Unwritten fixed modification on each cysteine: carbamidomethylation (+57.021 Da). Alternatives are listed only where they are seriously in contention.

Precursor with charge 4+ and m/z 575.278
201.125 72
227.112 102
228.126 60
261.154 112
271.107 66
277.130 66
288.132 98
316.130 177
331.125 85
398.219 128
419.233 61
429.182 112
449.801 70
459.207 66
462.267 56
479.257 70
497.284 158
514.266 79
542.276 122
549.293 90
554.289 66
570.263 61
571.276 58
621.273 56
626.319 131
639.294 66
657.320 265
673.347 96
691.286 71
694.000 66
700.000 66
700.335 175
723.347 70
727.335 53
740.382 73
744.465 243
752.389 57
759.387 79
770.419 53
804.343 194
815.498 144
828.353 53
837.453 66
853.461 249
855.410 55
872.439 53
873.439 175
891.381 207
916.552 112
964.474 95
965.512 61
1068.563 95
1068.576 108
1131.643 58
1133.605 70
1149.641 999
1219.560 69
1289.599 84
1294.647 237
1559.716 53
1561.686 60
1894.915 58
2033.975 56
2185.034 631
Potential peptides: {"ISFGHIDM(ox)SPESQDLQVHGGK": "98%"}
Mods: oxidation on M8; Elemental formula: C98H152N28O34S; Matched intensity: 29%; Bond coverage: 10 of 20; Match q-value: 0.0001; Observed mass: 2297.083 Da; Order taken from the database: F3-H5, I6-M8, P10-E11, S12-Q13, D14-Q16, G19-K21
Labelled peaks:
201.125 72 [b(2)]
227.112 102 [?]
228.126 60 [?]
261.154 112 [y(3)]
271.107 66 [?]
277.130 66 [?]
288.132 98 [?]
316.130 177 [?]
331.125 85 [int(SQD)]
398.219 128 [y(4)]
419.233 61 [?]
429.182 112 [?]
449.801 70 [?]
459.207 66 [b(8)++]
462.267 56 [?]
479.257 70 [?]
497.284 158 [y(5)]
514.266 79 [?]
542.276 122 [b(5)]
549.293 90 [?]
554.289 66 [?]
570.263 61 [?]
571.276 58 [?]
621.273 56 [?]
626.319 131 [?]
639.294 66 [?]
657.320 265 [?]
673.347 96 [?]
691.286 71 [?]
694.000 66 [?]
700.000 66 [y(19)+++]
700.335 175 [?]
723.347 70 [?]
727.335 53 [?]
740.382 73 [?]
744.465 243 [?]
752.389 57 [b(7)-H2O]
759.387 79 [?]
770.419 53 [?]
804.343 194 [?]
815.498 144 [?]
828.353 53 [?]
837.453 66 [?]
853.461 249 [y(8)]
855.410 55 [?]
872.439 53 [?]
873.439 175 [?]
891.381 207 [?]
916.552 112 [?]
964.474 95 [y(9)-NH3]
965.512 61 [?]
1068.563 95 [y(10)]
1068.576 108 [?]
1131.643 58 [?]
1133.605 70 [?]
1149.641 999 [?]
1219.560 69 [?]
1289.599 84 [?]
1294.647 237 [y(12)]
1559.716 53 [?]
1561.686 60 [?]
1894.915 58 [?]
2033.975 56 [y(19)-CH4SO]
2185.034 631 [y(20)]

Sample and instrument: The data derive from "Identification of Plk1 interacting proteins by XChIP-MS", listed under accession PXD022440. Organism of origin: Xenopus laevis. Digested with trypsin. The mass spectrometer used for acquisition was TripleTOF 4600.